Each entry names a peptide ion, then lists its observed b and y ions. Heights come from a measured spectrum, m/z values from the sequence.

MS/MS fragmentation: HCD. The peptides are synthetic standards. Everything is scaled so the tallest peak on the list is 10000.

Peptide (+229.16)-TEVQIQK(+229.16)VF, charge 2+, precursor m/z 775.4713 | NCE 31
331.218 (1000) (b1)
460.260 (2600) (b2)
559.329 (2000) (b3)
622.413 (1500) (y3)
643.398 (7402) (b7++)
687.387 (3000) (b4)
692.932 (10000) (b8++)
750.471 (2500) (y4)
800.472 (2300) (b5)
863.555 (2000) (y5)
928.530 (1801) (b6)
991.614 (2600) (y6)
1090.682 (1899) (y7)
1219.725 (1600) (y8)

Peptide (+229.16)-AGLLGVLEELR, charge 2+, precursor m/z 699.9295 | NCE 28
288.203 (10000) (y2)
301.207 (1899) (b1)
358.229 (500) (b2)
417.246 (2300) (y3)
471.313 (1801) (b3)
546.288 (400) (y4)
584.397 (2100) (b4)
641.418 (600) (b5)
659.372 (700) (y5)
740.487 (1801) (b6)
815.462 (1700) (y7)
853.571 (900) (b7)
928.546 (1000) (y8)
982.613 (1700) (b8)
1111.656 (3799) (b9)
1224.740 (600) (b10)

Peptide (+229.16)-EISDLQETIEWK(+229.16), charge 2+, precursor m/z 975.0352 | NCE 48
359.213 (10000) (b1)
376.276 (2400) (y1)
472.297 (2100) (b2)
559.329 (1000) (b3)
562.355 (1000) (y2)
674.356 (6299) (b4)
691.398 (300) (y3)
787.440 (800) (b5)
804.482 (400) (y4)
915.498 (700) (b6)
1044.541 (300) (b7)

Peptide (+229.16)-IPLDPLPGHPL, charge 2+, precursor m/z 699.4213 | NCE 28
229.155 (6401) (y2)
343.254 (6401) (b1)
366.214 (900) (y3)
423.235 (200) (y4)
520.288 (5298) (y5)
528.298 (100) (y10++)
553.391 (300) (b3)
585.348 (9302) (b9++)
633.874 (500) (b10++)
668.418 (10000) (b4)
730.425 (4399) (y7)
765.471 (200) (b5)
878.555 (3601) (b6)
1032.629 (1000) (b8)
1055.588 (1200) (y10)
1169.688 (1100) (b9)

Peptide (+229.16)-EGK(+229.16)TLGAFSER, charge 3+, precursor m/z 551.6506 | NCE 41
175.119 (10000) (y1)
304.162 (900) (y2)
359.213 (1801) (b1)
387.250 (800) (b3++)
391.194 (700) (y3)
416.234 (500) (b2)
437.774 (1801) (b4++)
494.316 (1500) (b5++)
522.826 (5601) (b6++)
538.262 (700) (y4)
558.345 (7500) (b7++)
609.299 (700) (y5)
619.359 (300) (y9++)
631.879 (3101) (b8++)
647.869 (3101) (y10++)
666.321 (2000) (y6)
675.395 (1899) (b9++)
739.916 (2900) (b10++)
779.405 (1400) (y7)
880.452 (1300) (y8)
1044.645 (200) (b6)
1115.682 (200) (b7)

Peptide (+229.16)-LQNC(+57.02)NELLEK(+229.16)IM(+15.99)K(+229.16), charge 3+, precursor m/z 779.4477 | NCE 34
343.254 (10000) (b1)
376.276 (5200) (y1)
471.313 (4500) (b2)
497.330 (500) (y4++)
523.311 (800) (y2)
585.356 (3101) (b3)
636.395 (600) (y3)
745.386 (1899) (b4)
850.974 (4600) (b10++)
859.429 (2400) (b5)
907.516 (2000) (b11++)
933.515 (300) (y11++)
981.034 (600) (b12++)
988.472 (6499) (b6)
1101.556 (4800) (b7)
1214.640 (3501) (b8)
1343.683 (3701) (b9)
1961.060 (600) (b12)

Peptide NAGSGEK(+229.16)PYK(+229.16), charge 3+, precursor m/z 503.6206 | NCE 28
186.087 (2700) (b2)
243.109 (500) (b3)
318.700 (1600) (y3++)
330.141 (700) (b4)
376.276 (1100) (y1)
437.235 (1300) (b7++)
485.761 (200) (b8++)
497.328 (1899) (y4++)
516.205 (200) (b6)
539.339 (400) (y2)
561.850 (600) (y5++)
590.361 (3401) (y6++)
633.877 (2800) (y7++)
636.392 (6099) (y3)
662.387 (10000) (y8++)
697.906 (400) (y9++)
873.463 (400) (b7)

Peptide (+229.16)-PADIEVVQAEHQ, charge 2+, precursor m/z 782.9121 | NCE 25
147.076 (2000) (y1)
284.135 (7300) (y2)
398.260 (400) (b2)
413.178 (1300) (y3)
484.215 (1300) (y4)
513.287 (2800) (b3)
612.274 (900) (y5)
626.371 (400) (b4)
709.878 (10000) (b11++)
711.342 (600) (y6)
755.414 (1100) (b5)
810.410 (400) (y7)
854.482 (1801) (b6)
939.453 (200) (y8)
953.551 (2000) (b7)
1052.537 (1200) (y9)
1081.609 (1300) (b8)
1152.646 (1200) (b9)
1167.564 (200) (y10)
1281.689 (4199) (b10)

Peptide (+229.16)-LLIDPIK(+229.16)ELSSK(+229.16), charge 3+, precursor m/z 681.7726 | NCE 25
343.254 (312) (b1)
663.424 (312) (y4)
680.434 (10000) (y8++)
684.449 (4688) (b4)
690.947 (312) (b8++)
737.948 (312) (y9++)
747.489 (312) (b9++)
794.490 (312) (y10++)
851.032 (625) (y11++)